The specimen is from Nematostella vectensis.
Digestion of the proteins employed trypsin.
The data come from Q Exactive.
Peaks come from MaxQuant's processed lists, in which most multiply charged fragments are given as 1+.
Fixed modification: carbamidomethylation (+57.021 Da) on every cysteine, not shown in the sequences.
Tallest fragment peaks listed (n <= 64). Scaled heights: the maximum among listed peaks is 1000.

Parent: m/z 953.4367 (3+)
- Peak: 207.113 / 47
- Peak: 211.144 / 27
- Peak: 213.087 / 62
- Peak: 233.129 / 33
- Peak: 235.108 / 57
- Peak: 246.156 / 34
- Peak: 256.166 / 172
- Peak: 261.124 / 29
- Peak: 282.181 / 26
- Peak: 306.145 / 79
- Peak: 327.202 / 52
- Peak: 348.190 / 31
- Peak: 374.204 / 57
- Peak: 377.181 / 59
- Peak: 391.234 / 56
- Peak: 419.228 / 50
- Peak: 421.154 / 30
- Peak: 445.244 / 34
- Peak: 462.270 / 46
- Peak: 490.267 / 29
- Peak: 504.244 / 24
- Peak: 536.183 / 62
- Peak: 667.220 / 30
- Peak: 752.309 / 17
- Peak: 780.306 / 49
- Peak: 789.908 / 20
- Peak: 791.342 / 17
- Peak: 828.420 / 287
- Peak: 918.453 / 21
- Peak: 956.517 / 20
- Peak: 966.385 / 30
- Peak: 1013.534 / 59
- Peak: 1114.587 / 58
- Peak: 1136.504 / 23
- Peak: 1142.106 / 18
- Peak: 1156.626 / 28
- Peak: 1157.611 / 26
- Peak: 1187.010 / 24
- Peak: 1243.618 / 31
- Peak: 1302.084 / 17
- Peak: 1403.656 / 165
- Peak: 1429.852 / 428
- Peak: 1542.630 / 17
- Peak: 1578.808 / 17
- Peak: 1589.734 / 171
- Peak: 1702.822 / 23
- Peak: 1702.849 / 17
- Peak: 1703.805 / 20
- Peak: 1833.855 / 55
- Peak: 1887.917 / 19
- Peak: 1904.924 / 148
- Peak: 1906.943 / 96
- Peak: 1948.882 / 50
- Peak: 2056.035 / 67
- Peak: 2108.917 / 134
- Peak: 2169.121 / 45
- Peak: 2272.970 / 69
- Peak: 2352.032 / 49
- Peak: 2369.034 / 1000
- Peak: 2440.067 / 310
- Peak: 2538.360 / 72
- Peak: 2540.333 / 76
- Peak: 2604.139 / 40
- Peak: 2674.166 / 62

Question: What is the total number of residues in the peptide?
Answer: 24 residues long.

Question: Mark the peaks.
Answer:
246.156  y2
504.244  y4
828.420  y7
956.517  y8
1013.534  y9
1114.587  y10
1243.618  y11
1403.656  y12
1589.734  y13
1702.822  y14
1833.855  y15
1948.882  y16
2108.917  y17
1136.504  y18++
2369.034  y19
2440.067  y20
1302.084  y21++
2674.166  y22
256.166  b3
419.228  b4
490.267  b5
2352.032  y19-NH3
391.234  a4
462.270  a5
207.113  int(AY-CO)
233.129  int(PY-CO)
235.108  int(AY)
261.124  int(PY)
306.145  int(AYA)
348.190  int(LAY)
421.154  int(PYC)
536.183  int(PYCD)
667.220  int(PYCDM)
780.306  int(PYCDML)

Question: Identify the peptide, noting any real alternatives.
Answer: ALAYAPYCDMLWCETGKPNIEEAR (very high)

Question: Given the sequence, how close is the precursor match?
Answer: The expected m/z is 953.4364, making the error +0.3 ppm.